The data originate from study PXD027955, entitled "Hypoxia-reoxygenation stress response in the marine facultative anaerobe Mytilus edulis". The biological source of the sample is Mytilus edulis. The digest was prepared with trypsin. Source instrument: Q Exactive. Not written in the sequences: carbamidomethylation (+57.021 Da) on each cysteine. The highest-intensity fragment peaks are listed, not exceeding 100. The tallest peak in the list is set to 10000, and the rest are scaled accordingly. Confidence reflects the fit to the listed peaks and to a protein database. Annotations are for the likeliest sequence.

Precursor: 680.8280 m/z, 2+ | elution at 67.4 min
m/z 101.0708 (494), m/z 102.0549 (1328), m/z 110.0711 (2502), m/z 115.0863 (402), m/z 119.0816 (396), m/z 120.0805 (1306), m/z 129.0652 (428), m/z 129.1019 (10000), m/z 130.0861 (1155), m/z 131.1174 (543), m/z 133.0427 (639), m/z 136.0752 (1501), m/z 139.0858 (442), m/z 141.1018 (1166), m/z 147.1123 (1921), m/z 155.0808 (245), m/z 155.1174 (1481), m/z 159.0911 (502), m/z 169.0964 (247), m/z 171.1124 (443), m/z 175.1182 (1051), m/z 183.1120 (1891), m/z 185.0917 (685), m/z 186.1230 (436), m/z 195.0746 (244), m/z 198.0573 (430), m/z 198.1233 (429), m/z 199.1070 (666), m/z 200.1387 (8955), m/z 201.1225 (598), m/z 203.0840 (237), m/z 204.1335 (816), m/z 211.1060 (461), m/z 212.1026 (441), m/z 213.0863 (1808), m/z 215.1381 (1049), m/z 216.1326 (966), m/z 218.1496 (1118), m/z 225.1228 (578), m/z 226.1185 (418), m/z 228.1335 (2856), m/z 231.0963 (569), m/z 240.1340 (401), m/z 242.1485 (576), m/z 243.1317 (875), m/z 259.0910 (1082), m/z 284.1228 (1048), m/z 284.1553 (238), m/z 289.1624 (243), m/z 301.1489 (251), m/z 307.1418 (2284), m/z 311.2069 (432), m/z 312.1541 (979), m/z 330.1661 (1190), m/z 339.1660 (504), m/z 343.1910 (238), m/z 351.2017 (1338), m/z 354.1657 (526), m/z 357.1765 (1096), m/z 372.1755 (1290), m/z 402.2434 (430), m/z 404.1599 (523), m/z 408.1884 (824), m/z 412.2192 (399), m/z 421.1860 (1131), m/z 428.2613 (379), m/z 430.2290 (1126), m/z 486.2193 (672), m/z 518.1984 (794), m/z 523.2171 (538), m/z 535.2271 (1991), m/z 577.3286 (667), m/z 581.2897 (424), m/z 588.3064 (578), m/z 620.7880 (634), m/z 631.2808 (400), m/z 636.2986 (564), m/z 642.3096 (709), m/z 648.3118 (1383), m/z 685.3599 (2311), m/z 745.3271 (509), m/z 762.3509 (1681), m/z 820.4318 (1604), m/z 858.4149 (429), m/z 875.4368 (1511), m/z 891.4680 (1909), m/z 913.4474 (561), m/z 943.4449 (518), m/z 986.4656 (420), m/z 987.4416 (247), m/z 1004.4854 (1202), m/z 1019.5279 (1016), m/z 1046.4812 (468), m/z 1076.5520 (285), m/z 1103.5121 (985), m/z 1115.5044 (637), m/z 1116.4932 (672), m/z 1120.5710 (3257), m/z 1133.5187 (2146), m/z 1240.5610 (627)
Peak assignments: 102.05 imm E; 129.10 y1-18; 130.09 y1-17; 133.04 imm C(cam); 147.11 y1; 200.14 a2; 211.11 b2-17; 228.13 b2; 307.14 y2; 339.17 b3-18; 354.17 int IEE-18; 357.18 b3; 372.18 int IEE; 404.16 y3-17; 421.19 y3; 486.22 b4; 518.20 y4-17; 535.23 y4; 581.29 b5-18; 631.28 y5-17; 648.31 y5; 745.33 y6-17; 762.35 y6; 858.41 y7-17; 875.44 y7; 986.47 y8-18; 987.44 y8-17; 1004.49 y8; 1115.50 y9-18; 1116.49 y9-17; 1133.52 y9
Proposed sequence: NIEELNLNNCK (confidence 0.99)
Mods: only the fixed ones
Formula: C55H93N17O21S
Calculated monoisotopic mass: 1359.6453 Da
Bonds covered: 9 of 10
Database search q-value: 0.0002
Protein match: FBXL2_20 (MEDL_15824, A0A8S3R368)
Location: 123-133
Neutral mass: 1359.641 Da